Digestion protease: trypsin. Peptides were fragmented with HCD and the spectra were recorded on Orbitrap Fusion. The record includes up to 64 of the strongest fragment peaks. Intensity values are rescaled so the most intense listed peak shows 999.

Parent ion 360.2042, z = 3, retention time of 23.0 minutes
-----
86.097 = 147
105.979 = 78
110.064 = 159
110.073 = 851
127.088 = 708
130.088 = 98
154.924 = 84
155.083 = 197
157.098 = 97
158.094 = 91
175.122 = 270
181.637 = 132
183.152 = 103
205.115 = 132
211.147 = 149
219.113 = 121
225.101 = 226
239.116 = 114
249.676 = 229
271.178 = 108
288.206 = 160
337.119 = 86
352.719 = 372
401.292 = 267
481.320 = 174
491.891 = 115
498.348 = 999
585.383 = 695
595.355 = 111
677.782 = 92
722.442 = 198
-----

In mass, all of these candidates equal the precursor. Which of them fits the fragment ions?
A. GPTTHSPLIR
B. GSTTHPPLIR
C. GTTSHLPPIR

The answer is A, GPTTHSPLIR. The b and y ion matches total 8 for A, 5 for B and 2 for C.

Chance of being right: 99%
Fragment matches: {"y4": 498.35, "immonium H": 110.07, "a2": 127.09, "y5": 585.38, "y6-H2O++": 352.72, "y1": 175.12, "y3": 401.29, "y4++": 249.68, "int(HS)": 225.10, "y6": 722.44, "b2": 155.08, "y4-NH3": 481.32, "y2": 288.21, "int(PL)": 211.15, "immonium L/I": 86.10, "int(TH)": 239.12, "y2-NH3": 271.18, "int(PL-CO)": 183.15, "y1-NH3": 158.09}